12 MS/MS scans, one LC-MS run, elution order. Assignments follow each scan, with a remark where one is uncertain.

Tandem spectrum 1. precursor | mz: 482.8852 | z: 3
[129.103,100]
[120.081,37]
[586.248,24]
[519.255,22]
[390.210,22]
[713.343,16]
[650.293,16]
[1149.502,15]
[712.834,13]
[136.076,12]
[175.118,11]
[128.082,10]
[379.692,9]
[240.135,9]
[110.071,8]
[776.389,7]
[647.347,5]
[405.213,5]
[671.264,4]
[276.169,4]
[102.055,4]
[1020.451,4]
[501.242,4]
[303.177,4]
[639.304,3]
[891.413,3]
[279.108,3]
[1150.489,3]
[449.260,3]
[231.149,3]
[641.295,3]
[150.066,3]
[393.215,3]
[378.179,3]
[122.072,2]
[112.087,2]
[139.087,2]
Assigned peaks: y(1) +R at 175.118, y(2) +Q at 303.177, y(3) +S at 390.210, y(4) +E at 519.255, y(5) +K at 647.347, y(6) +E at 776.389, y(7) +D at 891.413, y(8) +E at 1020.451, y(9)^2 +E[+21.9819] at 586.248, y(10)^2 +K at 650.293, b(2) +FK at 276.169, b(5) +E[+21.9819]ED at 671.264, y(4)-18 at 501.242, y(6)-18^2 at 379.692, y(10)-18^2 at 641.295, immonium E at 102.055, immonium R-17 at 112.087, immonium F at 120.081
ID: FKEEDEKESQR with a sodium ion in place of a proton (+21.982 Da); the site is not settled [strong]

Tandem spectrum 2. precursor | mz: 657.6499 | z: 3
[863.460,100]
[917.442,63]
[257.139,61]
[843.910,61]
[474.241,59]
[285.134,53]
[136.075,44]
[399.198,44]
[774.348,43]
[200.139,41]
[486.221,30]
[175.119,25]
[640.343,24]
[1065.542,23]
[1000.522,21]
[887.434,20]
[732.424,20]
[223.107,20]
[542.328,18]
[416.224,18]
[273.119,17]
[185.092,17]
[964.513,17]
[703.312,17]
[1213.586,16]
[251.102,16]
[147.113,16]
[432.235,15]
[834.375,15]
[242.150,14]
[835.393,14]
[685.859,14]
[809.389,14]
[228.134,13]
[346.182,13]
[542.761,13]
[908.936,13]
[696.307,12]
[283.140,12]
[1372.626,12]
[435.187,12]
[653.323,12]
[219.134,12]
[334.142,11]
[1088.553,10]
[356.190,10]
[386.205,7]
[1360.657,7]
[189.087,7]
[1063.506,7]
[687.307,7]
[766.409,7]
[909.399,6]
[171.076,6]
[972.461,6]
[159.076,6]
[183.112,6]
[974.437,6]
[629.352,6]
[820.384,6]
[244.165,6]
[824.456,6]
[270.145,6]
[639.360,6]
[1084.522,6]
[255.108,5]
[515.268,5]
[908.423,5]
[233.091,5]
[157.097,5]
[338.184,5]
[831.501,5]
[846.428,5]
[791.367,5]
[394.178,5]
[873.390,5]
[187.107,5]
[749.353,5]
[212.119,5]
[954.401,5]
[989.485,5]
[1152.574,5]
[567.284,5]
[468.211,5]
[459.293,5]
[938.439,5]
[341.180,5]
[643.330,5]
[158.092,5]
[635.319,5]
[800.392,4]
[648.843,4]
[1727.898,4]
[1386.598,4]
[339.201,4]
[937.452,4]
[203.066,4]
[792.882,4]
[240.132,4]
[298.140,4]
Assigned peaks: y(1) +R at 175.119, y(3) +GN at 346.182, y(4) +Q at 474.241, y(6) +ND at 703.312, y(7) +A at 774.348, y(8) +I at 887.434, y(9) +I at 1000.522, y(12)^2 +RVD at 685.859, y(14)^2 +ND at 800.392, y(15)^2 +S at 843.910, y(16)^2 +F at 917.442, b(2) +HF at 285.134, b(8)^2 at 486.221, b(9) +I at 1084.522, b(9)^2 at 542.761, b(13)^2 at 749.353, y(1)-17 at 158.092, y(15)-17^2 at 835.393, y(16)-17^2 at 908.936, b(8)-17 at 954.401, a(2) at 257.139
ID: HFSNDRVDIIANDQGNR [very strong]
Chemical formula: C81H127N29O29
Mass error: -3.8 ppm
Explained intensity: 38%
Bond coverage: 11 of 16
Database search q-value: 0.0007

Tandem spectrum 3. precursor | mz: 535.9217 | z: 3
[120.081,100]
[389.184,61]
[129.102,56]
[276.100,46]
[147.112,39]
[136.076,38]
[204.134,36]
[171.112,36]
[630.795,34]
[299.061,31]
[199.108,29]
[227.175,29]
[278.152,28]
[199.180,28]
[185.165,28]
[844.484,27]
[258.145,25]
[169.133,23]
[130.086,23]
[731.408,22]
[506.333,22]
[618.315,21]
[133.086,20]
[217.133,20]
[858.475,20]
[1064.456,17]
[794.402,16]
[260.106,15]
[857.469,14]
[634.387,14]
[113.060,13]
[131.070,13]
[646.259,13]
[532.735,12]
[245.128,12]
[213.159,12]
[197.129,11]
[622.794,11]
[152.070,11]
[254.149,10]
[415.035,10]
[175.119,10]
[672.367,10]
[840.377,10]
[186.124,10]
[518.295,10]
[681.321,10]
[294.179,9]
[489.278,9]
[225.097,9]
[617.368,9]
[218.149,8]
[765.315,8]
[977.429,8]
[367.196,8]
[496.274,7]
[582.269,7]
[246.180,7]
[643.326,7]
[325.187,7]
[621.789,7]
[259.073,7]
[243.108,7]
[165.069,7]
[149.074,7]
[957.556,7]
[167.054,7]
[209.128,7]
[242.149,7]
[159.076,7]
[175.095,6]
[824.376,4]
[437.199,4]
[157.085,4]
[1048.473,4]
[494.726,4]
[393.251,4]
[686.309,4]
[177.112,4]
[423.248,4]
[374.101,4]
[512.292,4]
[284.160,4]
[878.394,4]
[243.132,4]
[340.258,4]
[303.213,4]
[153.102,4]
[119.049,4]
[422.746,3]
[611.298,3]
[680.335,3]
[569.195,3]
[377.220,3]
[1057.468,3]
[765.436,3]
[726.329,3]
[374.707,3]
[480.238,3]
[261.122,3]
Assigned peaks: none made
ID: no confident match

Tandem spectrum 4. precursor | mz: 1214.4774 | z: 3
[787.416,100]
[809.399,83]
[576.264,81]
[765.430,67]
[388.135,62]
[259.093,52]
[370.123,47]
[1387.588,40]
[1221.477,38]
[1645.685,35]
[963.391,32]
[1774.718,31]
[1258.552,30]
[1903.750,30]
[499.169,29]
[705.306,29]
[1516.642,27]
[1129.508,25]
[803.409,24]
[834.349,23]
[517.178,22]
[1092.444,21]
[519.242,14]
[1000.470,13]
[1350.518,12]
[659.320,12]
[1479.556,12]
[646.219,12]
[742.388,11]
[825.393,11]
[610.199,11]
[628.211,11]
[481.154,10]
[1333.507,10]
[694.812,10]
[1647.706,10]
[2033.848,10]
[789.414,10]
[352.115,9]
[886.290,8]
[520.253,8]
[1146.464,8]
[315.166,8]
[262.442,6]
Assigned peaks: y(5) at 519.242, y(6) +G at 576.264, y(7) +E at 705.306, y(8) +E at 834.349, y(9) +E at 963.391, y(11) +EE at 1221.477, y(12) +E at 1350.518, y(13) +E at 1479.556, b(7) at 742.388, b(9) +EE at 1000.470, b(10) +E at 1129.508, b(11) +E at 1258.552, b(12) +E at 1387.588, b(13) +E at 1516.642, b(14) +E at 1645.685, b(15) +E at 1774.718, int(EE) at 259.093, int(EGK) at 315.166, int(EEE-18) at 370.123, int(EEE) at 388.135, int(EEEE) at 517.178
ID: IGENTAREEEEEEEEEEEEEEEEEEGKEGDA with an M+1 precursor [very strong]
Chemical formula: C142H214N36O76
Explained intensity: 56%
Bond coverage: 16 of 30
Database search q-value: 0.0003

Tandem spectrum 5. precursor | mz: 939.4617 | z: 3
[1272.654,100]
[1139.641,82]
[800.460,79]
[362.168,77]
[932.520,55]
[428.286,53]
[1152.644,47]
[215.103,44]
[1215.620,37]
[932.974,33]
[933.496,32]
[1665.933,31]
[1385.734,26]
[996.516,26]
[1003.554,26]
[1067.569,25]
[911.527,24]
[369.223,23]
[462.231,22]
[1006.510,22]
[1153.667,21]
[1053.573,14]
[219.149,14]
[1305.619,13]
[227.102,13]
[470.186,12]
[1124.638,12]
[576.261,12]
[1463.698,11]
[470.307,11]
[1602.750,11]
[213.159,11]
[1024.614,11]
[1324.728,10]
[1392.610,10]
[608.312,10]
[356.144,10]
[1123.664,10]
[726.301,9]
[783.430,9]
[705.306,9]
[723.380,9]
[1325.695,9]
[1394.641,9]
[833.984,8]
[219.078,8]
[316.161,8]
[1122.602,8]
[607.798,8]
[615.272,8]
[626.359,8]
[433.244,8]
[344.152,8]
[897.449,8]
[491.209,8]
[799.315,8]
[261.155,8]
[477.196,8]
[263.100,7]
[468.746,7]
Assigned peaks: y(2) +NK at 261.155, y(4) +SN at 462.231, y(7) +PLK at 800.460, y(10) +PEI at 1139.641, y(12) +GQ at 1324.728, y(17)^2 at 932.974, y(18)^2 +F at 1006.510, b(2) +VD at 215.103, b(3) +F at 362.168, b(5) +VD at 576.261, y(7)-17 at 783.430, y(10)-17 at 1122.602, int(PEE) at 356.144, int(PEEN) at 470.186, int(DFVD) at 477.196
ID: VDFVDVEFPEENAGQPEIPLKSNNK with an M+1 precursor [strong]
Chemical formula: C125H191N31O43
Explained intensity: 35%
Bond coverage: 10 of 24
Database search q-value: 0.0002

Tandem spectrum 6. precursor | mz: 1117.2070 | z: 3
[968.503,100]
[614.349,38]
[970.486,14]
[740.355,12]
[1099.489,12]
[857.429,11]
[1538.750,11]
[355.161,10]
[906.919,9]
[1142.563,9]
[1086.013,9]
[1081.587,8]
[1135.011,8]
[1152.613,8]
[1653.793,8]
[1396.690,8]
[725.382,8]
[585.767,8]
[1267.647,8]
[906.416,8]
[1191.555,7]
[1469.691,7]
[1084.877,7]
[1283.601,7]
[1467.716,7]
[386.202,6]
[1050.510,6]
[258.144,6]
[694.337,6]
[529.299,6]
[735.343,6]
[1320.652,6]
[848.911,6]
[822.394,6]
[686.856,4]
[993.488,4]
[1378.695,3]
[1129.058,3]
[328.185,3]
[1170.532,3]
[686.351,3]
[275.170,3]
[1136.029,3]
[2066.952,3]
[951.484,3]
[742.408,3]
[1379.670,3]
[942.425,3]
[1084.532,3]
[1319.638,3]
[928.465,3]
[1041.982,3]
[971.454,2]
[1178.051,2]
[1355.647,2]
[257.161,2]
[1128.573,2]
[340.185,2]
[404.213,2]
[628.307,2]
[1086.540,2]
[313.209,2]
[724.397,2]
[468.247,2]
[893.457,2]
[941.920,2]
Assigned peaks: y(2) +QK at 275.170, y(3) +E at 404.213, y(5) +PL at 614.349, y(6) +Q at 742.408, y(8) +PE at 968.503, y(9) +I at 1081.587, y(10) +A at 1152.613, y(11) +D at 1267.647, y(12) +E at 1396.690, y(13) +A at 1467.716, y(14) +A at 1538.750, y(15) +D at 1653.793, y(19) at 2066.952, b(2) +RR at 313.209, b(5) +FS[+79.9663]I at 740.355, b(8) +TEE at 1099.489, b(9) +A at 1170.532, b(9)^2 at 585.767, b(10) +I at 1283.601, b(12) +AD at 1469.691, b(12)^2 at 735.343, b(14)^2 +NL at 848.911, b(15)^2 +D at 906.416, b(16)^2 +A at 941.920, b(18)^2 +AE at 1041.982, b(20)^2 +DA at 1135.011, b(21)^2 +I at 1191.555, y(2)-18 at 257.161, y(2)-17 at 258.144, y(3)-18 at 386.202, y(6)-18 at 724.397, y(6)-17 at 725.382, y(8)-17 at 951.484, y(12)-18 at 1378.695, y(12)-17 at 1379.670, b(4)-98 at 529.299, b(12)-98^2 at 686.351, b(15)-98^2 at 857.429, b(17)-98^2 at 928.465, b(19)-98^2 at 1050.510, b(20)-98^2 at 1086.013, b(21)-98^2 at 1142.563, b(24)-98^2 at 1319.638, parent-98^3 at 1084.532, int(IPE) at 340.185, int(PEQ) at 355.161, int(IPEQ) at 468.247, int(PEQPLE) at 694.337, b(12)-98^2 isotope at 686.856, b(15)^2 isotope at 906.919, b(16)^2 isotope at 942.425
ID: RRFS[+79.9663]ITEEAIADNLDAAEDAIPEQPLEQK [strong]
Chemical formula: C140H226N39O54P
Mass error: +3.5 ppm
Explained intensity: 87%
Bond coverage: 18 of 28
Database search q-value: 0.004

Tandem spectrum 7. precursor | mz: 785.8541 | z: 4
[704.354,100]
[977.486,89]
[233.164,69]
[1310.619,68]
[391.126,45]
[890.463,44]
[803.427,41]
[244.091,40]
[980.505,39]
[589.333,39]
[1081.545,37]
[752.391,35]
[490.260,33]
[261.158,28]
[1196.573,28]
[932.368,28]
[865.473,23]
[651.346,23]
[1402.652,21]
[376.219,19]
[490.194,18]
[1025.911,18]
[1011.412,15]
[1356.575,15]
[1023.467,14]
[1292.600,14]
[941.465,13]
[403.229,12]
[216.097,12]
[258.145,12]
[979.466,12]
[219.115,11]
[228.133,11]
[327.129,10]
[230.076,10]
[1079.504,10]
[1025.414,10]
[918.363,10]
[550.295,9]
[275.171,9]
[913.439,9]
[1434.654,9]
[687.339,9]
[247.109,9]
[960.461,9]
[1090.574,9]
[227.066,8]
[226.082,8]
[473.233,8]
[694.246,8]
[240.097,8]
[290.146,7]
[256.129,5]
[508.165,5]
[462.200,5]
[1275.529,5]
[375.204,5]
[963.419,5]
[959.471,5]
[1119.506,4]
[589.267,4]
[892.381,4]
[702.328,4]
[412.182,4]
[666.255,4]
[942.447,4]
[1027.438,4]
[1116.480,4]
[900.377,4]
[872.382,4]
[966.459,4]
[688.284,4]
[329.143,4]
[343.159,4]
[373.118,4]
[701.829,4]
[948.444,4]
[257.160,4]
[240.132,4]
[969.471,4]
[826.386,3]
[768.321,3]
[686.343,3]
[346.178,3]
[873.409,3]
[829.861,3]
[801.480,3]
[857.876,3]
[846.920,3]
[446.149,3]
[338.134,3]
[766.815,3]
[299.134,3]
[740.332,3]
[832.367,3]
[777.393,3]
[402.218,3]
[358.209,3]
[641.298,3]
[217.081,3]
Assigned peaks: y(2) +QK at 275.171, y(3) +T at 376.219, y(4) +N at 490.260, y(5) +V at 589.333, y(6) +D at 704.354, y(7) +V at 803.427, y(7)^2 at 402.218, y(8) +S at 890.463, y(9) +S at 977.486, y(10) +L at 1090.574, b(2) +DQ at 244.091, b(3) +M[+15.9949] at 391.126, b(4) +V at 490.194, b(5) +V at 589.267, b(7) +GW at 832.367, b(11) at 1356.575, b(15)^2 at 857.876, b(16)^2 +C[+45.9877] at 932.368, b(17)^2 +W at 1025.414, y(2)-18 at 257.160, y(2)-17 at 258.145, y(3)-18 at 358.209, y(4)-17 at 473.233, y(6)-18 at 686.343, y(6)-17 at 687.339, y(9)-18 at 959.471, y(9)-17 at 960.461, b(2)-18 at 226.082, b(2)-17 at 227.066, b(3)-64 at 327.129, b(3)-18 at 373.118, b(19)-18^2 at 1116.480, a(2) at 216.097, a(4) at 462.200, int(M[+15.9949]V-28) at 219.115, int(M[+15.9949]V) at 247.109, int(DVN) at 329.143, int(M[+15.9949]VV) at 346.178, int(PGFGC[+45.9877]) at 508.165, int(PGFGC[+45.9877]W) at 694.246, b(17)^2 isotope at 1025.911
ID: DQM[+15.9949]VVGWYHSHPGFGC[+45.9877]WLSSVDVNTQK with an M+1 precursor [very strong]
Chemical formula: C139H199N37O41S3
Explained intensity: 52%
Bond coverage: 17 of 26
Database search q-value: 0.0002

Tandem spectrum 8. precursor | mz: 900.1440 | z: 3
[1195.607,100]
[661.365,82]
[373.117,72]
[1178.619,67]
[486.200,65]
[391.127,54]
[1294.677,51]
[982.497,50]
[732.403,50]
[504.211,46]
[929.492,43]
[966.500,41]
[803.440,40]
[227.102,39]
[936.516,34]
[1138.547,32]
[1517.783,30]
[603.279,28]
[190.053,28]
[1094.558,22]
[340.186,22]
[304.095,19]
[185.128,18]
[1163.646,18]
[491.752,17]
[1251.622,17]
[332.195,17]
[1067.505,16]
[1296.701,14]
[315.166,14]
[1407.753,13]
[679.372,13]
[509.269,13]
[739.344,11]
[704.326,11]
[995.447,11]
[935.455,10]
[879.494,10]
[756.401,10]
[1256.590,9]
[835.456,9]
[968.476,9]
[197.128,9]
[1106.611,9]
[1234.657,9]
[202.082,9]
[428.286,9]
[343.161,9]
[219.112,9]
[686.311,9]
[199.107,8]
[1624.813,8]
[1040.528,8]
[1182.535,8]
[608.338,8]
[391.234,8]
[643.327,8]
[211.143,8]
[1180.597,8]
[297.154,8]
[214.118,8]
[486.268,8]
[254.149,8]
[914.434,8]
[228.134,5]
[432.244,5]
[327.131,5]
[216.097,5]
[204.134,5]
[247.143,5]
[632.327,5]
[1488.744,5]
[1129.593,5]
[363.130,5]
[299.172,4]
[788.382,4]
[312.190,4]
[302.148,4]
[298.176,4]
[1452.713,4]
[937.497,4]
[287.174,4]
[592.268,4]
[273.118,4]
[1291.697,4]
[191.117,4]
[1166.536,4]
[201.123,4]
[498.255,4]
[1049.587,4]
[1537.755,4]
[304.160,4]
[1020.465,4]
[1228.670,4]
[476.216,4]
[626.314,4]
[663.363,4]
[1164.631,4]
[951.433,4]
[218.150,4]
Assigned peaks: y(2) +AK at 218.150, y(4) +QY at 509.269, y(5) +V at 608.338, y(6) +A at 679.372, y(6)^2 at 340.186, y(8) +SL at 879.494, y(9) +G at 936.516, y(10) +L at 1049.587, y(11) +G at 1106.611, y(12) +G at 1163.646, y(13) +A at 1234.657, b(3) +SAN at 273.118, y(2)-17 at 201.123, y(20)-17^2 at 937.497, y(27)-18^2 at 1296.701, b(16)-17 at 1517.783
ID: SANLRAGHWAAISGAAGGLGSLAVQYAK with an M+1 precursor [weak]

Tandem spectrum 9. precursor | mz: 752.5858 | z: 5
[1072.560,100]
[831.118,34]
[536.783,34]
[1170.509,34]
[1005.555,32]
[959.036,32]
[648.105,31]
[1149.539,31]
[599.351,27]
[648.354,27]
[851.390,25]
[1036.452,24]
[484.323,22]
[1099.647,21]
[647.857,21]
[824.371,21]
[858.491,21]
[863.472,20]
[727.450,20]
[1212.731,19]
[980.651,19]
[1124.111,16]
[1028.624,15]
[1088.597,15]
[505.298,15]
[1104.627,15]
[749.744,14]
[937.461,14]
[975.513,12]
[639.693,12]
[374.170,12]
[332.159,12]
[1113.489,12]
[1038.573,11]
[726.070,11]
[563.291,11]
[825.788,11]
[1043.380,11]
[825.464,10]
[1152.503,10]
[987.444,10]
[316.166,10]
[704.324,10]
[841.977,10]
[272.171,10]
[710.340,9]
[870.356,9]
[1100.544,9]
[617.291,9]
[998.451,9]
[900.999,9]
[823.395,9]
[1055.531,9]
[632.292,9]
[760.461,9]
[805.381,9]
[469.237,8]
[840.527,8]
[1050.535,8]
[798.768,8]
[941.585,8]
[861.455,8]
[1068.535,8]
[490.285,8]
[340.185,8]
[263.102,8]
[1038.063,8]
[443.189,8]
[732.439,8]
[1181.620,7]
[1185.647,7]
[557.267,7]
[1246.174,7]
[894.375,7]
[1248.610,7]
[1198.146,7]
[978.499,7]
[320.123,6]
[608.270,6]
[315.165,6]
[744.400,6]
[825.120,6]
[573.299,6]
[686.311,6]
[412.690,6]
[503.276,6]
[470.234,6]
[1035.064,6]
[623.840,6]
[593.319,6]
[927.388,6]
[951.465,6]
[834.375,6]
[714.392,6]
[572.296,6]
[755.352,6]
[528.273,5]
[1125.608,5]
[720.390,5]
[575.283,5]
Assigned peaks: y(2) +PR at 272.171, y(4) +IV at 484.323, y(5) +D at 599.351, y(6) +K at 727.450, y(7) +I at 840.527, y(8) +T at 941.585, y(10) +AS at 1099.647, y(11) +L at 1212.731, y(15)^2 at 841.977, y(17)^2 +PH at 959.036, y(17)^3 at 639.693, y(19)^2 +GT at 1038.063, y(20)^2 +T at 1088.597, y(20)^3 at 726.070, y(21)^2 +A at 1124.111, y(21)^3 at 749.744, y(22)^3 +F at 798.768, y(23)^2 +P at 1246.174, y(23)^3 at 831.118, y(24)^3 +P at 863.472, b(5) at 617.291, b(6) +S at 704.324, b(7) +F at 851.390, b(8) +F at 998.451, b(9) +D at 1113.489, b(10) +G at 1170.509, b(6)-18 at 686.311, b(7)-17 at 834.375, b(10)-18 at 1152.503, a(7) at 823.395, int(PFA) at 316.166, int(FDG) at 320.123, int(PEF) at 374.170, int(PFATGT) at 575.283, int(PEFSF) at 608.270, y(19)^2 isotope at 1038.573
ID: DKPEFSFFDGPPFATGTPHYGHILASTIKDIVPR with an M+1 precursor [very strong]
Chemical formula: C176H257N43O49
Explained intensity: 39%
Bond coverage: 21 of 33
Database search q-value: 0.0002

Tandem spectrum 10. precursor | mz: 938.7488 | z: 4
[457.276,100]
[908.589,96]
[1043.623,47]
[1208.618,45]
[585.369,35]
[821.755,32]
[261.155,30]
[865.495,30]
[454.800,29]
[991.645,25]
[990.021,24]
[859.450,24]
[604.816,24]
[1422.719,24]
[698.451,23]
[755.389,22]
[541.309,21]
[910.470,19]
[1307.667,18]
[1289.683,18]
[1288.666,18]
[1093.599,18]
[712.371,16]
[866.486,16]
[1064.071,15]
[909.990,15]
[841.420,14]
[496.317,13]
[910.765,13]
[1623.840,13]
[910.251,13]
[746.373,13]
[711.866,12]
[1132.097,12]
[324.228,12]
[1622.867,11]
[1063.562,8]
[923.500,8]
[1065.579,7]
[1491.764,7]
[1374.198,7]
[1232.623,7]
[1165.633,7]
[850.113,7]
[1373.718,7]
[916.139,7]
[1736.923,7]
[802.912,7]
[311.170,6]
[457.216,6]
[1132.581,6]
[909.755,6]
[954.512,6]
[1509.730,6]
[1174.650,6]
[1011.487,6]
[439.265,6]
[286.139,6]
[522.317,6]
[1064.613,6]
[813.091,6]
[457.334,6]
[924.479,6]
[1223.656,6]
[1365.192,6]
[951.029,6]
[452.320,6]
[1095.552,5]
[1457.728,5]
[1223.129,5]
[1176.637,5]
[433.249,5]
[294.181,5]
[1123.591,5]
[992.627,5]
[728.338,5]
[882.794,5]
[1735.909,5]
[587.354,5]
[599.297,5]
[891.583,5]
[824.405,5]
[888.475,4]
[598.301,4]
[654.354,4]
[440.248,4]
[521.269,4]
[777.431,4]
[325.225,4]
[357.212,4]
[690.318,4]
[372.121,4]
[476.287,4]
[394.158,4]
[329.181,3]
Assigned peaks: y(2) +NK at 261.155, y(4) +PV at 457.276, y(5) +K at 585.369, y(6) +L at 698.451, y(8) +PL at 908.589, y(8)^2 at 454.800, y(10) +ST[+79.9663] at 1176.637, y(18)^2 at 1065.579, y(20)^2 +SI at 1165.633, y(20)^3 at 777.431, y(21)^2 +D at 1223.129, y(32)^4 at 910.470, b(3) +LGD at 286.139, b(5) +VR at 541.309, b(8) +PLN at 865.495, b(8)^2 at 433.249, b(10) +ID at 1093.599, b(11) +D at 1208.618, b(11)^2 at 604.816, b(12)^2 +V at 654.354, b(13) +D at 1422.719, b(13)^2 at 711.866, b(14) +S at 1509.730, b(14)^2 at 755.389, b(15) +I at 1622.867, b(16) +I at 1735.909, b(18)^2 +KD at 990.021, b(19)^2 +F at 1063.562, b(20)^2 +H at 1132.097, b(22)^3 +AE at 821.755, b(23)^2 +L at 1288.666, b(23)^3 at 859.450, b(24)^3 +S at 888.475, y(4)-18 at 439.265, y(4)-17 at 440.248, y(8)-17 at 891.583, y(9)-98 at 991.645, y(9)-98^2 at 496.317, b(6)-17^2 at 311.170, b(12)-18 at 1289.683, b(14)-18 at 1491.764, b(14)-18^2 at 746.373, b(15)-18^2 at 802.912, b(17)-18^2 at 923.500, b(20)-17^2 at 1123.591, b(25)-98^2 at 1373.718, int(PLL) at 324.228, int(KPV) at 325.225, int(IKD) at 357.212, int(PLLK) at 452.320, b(13)^2 isotope at 712.371, b(19)^2 isotope at 1064.071, b(16) isotope at 1736.923
ID: LGDVRPLNIDDVDSIIKDFHAELST[+79.9663]PLLKPVNK [strong] or LGDVRPLNIDDVDSIIKDFHAELS[+79.9663]TPLLKPVNK [very weak]
The site of the modification is ambiguous.
Chemical formula: C165H272N43O54P
Mass error: +1.7 ppm
Explained intensity: 73%
Bond coverage: 22 of 32

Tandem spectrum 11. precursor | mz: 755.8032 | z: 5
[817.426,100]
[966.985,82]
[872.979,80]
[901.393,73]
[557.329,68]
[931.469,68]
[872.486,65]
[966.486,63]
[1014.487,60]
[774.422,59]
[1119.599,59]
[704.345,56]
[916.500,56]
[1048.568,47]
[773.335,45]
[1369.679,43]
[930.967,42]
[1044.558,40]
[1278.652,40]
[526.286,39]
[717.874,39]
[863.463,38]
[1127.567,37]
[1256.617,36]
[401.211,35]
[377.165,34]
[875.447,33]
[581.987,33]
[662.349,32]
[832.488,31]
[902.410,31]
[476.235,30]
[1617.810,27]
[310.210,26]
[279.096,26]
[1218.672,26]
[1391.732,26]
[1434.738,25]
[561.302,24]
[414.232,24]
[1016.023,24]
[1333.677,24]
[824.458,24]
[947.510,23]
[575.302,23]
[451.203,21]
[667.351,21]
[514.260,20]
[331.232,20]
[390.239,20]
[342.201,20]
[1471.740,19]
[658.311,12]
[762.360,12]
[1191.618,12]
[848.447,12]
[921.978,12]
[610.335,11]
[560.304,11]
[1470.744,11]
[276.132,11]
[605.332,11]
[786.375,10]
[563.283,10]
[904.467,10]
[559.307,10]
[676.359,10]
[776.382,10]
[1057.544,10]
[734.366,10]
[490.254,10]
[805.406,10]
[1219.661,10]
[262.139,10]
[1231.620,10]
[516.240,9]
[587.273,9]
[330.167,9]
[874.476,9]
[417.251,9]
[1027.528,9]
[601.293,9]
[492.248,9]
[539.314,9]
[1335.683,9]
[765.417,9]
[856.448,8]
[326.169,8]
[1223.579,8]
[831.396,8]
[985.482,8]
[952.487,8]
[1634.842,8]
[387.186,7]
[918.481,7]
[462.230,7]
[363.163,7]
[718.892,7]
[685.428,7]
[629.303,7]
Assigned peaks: y(3) +LAK at 331.232, y(5) +PE at 557.329, y(6) +K at 685.428, y(7) +F at 832.488, y(8) +D at 947.510, y(9) +T at 1048.568, y(10) +A at 1119.599, y(10)^2 at 560.304, y(11) +V at 1218.672, y(12) +D at 1333.677, y(12)^2 at 667.351, y(13) +T at 1434.738, y(13)^2 at 717.874, y(14)^2 +L at 774.422, y(16)^2 +PV at 872.486, y(16)^3 at 581.987, b(4) at 514.260, b(5) +S at 601.293, b(7) +AN at 786.375, b(8) +D at 901.393, b(8)^2 at 451.203, b(9) +L at 1014.487, b(10) +L at 1127.567, b(11) +E at 1256.617, b(12) +L at 1369.679, b(13) +T at 1470.744, b(14) +F at 1617.810, b(16)^2 +KD at 930.967, b(17)^2 +A at 966.486, b(18)^2 +V at 1016.023, b(23)^2 at 1278.652, b(27)^2 at 1471.740, y(5)-18 at 539.314, y(14)-18^2 at 765.417, y(16)-18^2 at 863.463, b(16)-18^2 at 921.978, int(PVL) at 310.210, int(LTD) at 330.167, int(DLL) at 342.201, int(TDVA) at 387.186, int(KDAV) at 414.232, int(FKDA) at 462.230, int(PVLTD) at 526.286, b(16)^2 isotope at 931.469, b(17)^2 isotope at 966.985
ID: IREDSANDLLELTFKDAVPVLTDVATDFKPELAK with an M+1 precursor [very strong]
Chemical formula: C169H273N41O56
Explained intensity: 58%
Bond coverage: 24 of 33
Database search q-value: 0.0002

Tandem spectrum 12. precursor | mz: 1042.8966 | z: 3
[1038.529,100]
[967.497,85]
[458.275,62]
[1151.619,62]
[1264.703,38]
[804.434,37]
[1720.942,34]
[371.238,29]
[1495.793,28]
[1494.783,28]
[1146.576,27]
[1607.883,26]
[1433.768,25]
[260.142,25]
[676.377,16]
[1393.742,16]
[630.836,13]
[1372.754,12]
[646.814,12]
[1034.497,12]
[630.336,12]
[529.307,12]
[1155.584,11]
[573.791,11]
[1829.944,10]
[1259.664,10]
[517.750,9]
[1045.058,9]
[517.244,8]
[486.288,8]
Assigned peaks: y(3) +PVR at 371.238, y(4) +S at 458.275, y(5) +A at 529.307, y(6) +F at 676.377, y(7) +Q at 804.434, y(8) +Y at 967.497, y(9) +A at 1038.529, y(10) +L at 1151.619, y(11) +L at 1264.703, y(12) +E at 1393.742, y(13) +T at 1494.783, y(14) +L at 1607.883, y(15) +L at 1720.942, y(25)^2 at 1433.768, b(2) +MK at 260.142, b(10) at 1155.584, b(11)^2 +H at 646.814, y(13) isotope at 1495.793
ID: MKPEVEQELAHILLTELLAYQFASPVR with an M+1 precursor [very strong]
Chemical formula: C143H229N35O41S
Explained intensity: 82%
Bond coverage: 16 of 26
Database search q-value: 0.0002

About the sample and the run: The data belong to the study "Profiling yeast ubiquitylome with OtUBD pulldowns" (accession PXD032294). The sample under study is from Saccharomyces cerevisiae. Recorded for this sample: material: whole cell lysate, affinity pulldown eluate; medium: YPD; time: mid-exponential phase. For digestion, trypsin was used. Tandem mass spectra were obtained on Q Exactive.